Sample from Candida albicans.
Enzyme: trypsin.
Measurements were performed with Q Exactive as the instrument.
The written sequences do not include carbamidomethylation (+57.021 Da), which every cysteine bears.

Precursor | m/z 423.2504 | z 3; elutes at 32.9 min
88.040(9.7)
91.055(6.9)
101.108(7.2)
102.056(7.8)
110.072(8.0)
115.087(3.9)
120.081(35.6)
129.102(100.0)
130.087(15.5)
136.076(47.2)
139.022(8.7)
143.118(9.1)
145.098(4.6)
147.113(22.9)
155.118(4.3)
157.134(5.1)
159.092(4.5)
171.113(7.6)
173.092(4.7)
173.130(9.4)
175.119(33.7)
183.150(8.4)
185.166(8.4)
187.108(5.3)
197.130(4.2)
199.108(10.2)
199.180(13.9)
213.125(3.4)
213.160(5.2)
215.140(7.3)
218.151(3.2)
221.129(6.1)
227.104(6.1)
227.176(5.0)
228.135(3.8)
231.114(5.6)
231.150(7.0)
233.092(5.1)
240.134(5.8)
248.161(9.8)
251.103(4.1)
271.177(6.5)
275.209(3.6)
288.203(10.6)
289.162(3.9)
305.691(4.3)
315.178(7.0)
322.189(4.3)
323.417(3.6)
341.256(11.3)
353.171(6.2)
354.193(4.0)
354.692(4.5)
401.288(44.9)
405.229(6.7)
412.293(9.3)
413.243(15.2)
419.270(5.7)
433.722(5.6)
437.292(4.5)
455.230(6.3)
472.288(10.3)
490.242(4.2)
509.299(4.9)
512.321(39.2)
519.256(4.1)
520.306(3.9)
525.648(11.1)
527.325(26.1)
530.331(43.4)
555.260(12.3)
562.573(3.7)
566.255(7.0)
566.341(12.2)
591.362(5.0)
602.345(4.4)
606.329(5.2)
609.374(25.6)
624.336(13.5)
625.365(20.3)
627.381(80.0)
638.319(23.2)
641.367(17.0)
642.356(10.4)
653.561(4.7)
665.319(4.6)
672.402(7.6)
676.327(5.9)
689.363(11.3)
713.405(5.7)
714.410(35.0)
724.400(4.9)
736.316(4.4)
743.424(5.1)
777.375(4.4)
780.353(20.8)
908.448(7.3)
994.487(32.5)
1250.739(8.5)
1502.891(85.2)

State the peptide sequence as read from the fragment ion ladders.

The precursor at m/z 423.2504, charge 3+, has a neutral mass of 1266.729 Da.

y series, read from the C-terminus, beginning at water plus a proton (19.018):
y1 175.119: +156.101 = R
y2 288.203: +113.084 = L/I
y3 401.288: +113.085 = L/I
y4 530.331: +129.043 = E
y5 627.381: +97.050 = P
MH+ - last y ion: 640.36 = an unassigned stretch

b-ion ladder, read starting at the N-terminus, from a single proton (1.007):
b? 341.256: +340.249 = an unassigned stretch
b? 412.293: +71.037 = A
b? 527.325: +115.032 = D
b? 641.367: +114.042 = N

These singly charged ions give only part of the sequence: {340.249}ADNPELLR. L is written for L/I.

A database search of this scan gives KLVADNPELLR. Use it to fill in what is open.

The gap of 340.249 is KLV, calculated 340.247.
Its calculated mass is 1266.730 Da, and the precursor gives 1266.729.

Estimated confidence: 99%
Peak annotations: 627.38 (y5), 401.29 (y3), 530.33 (y4), 512.32 (y4-H2O), 175.12 (y1), 527.33 (b5), 609.37 (y5-H2O), 641.37 (b6), 624.34 (b6-NH3), 341.26 (b3), 288.20 (y2), 88.04 (D immonium), 412.29 (b4), 102.06 (E immonium), 101.11 (a1), 271.18 (y2-NH3), 724.40 (y6-NH3)